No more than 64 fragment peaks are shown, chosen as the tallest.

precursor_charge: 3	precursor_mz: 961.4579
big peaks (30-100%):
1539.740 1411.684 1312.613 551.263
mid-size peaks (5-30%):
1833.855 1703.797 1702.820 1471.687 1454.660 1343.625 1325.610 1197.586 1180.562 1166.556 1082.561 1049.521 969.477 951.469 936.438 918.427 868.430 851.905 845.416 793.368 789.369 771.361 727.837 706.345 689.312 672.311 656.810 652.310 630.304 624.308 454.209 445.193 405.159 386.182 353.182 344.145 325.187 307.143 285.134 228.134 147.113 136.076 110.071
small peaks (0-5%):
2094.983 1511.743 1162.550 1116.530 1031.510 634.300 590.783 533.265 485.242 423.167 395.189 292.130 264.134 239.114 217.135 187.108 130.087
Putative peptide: [Gln->pyro-Glu]-QAGIDRPFTLDDVQYMIFHTPFC[Carbamidomethyl]K
Probability: 0.99
Calculated monoisotopic mass: 2881.3568 Da | Intensity explained: 93% | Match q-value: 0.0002 | Protein match: Hydroxymethylglutaryl-CoA synthase, mitochondrial (HMGCS2, Q2KIE6) | Species: Bos taurus | Neutral mass: 2881.352 Da | Order not shown by the fragments: Q1-I4, D5-R6, P7-F8
Identified fragments: 110.07 -> imm H; 130.09 -> y1-NH3; 136.08 -> imm Y; 147.11 -> y1; 228.13 -> internal-VQ; 239.11 -> internal-HT; 264.13 -> internal-QY-CO; 285.13 -> internal-FH; 292.13 -> internal-QY; 307.14 -> y2; 325.19 -> a4; 344.15 -> internal-LDD; 353.18 -> b4; 386.18 -> y6-H2O++; 395.19 -> y6++; 405.16 -> internal-PFC[Carbamidomethyl]; 423.17 -> internal-QYM; 445.19 -> internal-TLDD; 454.21 -> y3; 485.24 -> b9++; 551.26 -> y4; 590.78 -> y9++; 624.31 -> b6; 634.30 -> y5-H2O; 652.31 -> y5; 656.81 -> b12++; 672.31 -> y10++; 689.31 -> internal-PFTLDD; 706.35 -> b13++; 727.84 -> y11-NH3++; 771.36 -> y6-H2O; 789.37 -> y6; 851.91 -> b15++; 868.43 -> b8; 918.43 -> y7-H2O; 936.44 -> y7; 951.47 -> b9-H2O; 969.48 -> b9; 1031.51 -> y8-H2O; 1049.52 -> y8; 1082.56 -> b10; 1162.55 -> y9-H2O; 1166.56 -> b20++; 1180.56 -> y9; 1197.59 -> b11; 1312.61 -> b12; 1325.61 -> y10-H2O; 1343.63 -> y10; 1411.68 -> b13; 1454.66 -> y11-NH3; 1471.69 -> y11; 1511.74 -> a14; 1539.74 -> b14; 1833.86 -> b16

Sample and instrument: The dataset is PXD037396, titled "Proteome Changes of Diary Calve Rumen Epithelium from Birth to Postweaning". Sample species: Bos taurus. Conditions of this sample: strain: Holstein; material: rumen epithelium. Protease for the digest: trypsin. Instrument: Q Exactive HF, HCD.